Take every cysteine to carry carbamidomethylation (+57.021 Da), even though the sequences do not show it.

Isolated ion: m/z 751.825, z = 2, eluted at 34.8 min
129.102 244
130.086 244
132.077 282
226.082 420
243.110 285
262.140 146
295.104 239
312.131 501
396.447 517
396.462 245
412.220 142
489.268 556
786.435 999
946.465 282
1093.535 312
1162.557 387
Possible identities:
1) NQS(+79.97)FCPTVNLDK (very high)
Calculated monoisotopic mass: 1501.6272 Da
Explained intensity: 78%
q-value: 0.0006
Protein: Large ribosomal subunit protein uL15 (RPL27A, P46776)
Location: 66-77
Protein's organism: Homo sapiens
Order not fixed by the main ion series: N1-Q2, P6-V8, N9-L10, D11-K12
Labelled peaks:
mz,ion
129.10,y1-H2O
130.09,y1-NH3
226.08,b2-NH3
243.11,b2
262.14,y2
312.13,b3-H3PO4
412.22,internal PTVN
489.27,y4
786.44,y7
946.47,y8
1093.54,y9
1162.56,y10-H3PO4

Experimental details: Species of origin: Homo sapiens. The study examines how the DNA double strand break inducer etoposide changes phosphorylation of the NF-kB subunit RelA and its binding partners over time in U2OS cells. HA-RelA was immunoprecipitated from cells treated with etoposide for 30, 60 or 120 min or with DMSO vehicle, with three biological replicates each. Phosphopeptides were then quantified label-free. HA-RelA U2OS lysates; anti-HA magnetic bead IP, RapiGest elution, trypsin digestion, TiO2 phosphopeptide enrichment; nanoLC C18 80 min gradient on Q Exactive HF, DDA top 10. Recorded for this sample: strain: U2OS; material: cells; genotype: stable HA-RelA expression; treatment: etoposide; dose: 50 µM; time: 30 min; medium: DMEM with 10% FBS; extract: anti-HA RelA immunoprecipitation, TiO2 phosphopeptide enrichment. For digestion, trypsin was used. MS2 spectra: HCD, acquired on Q Exactive HF.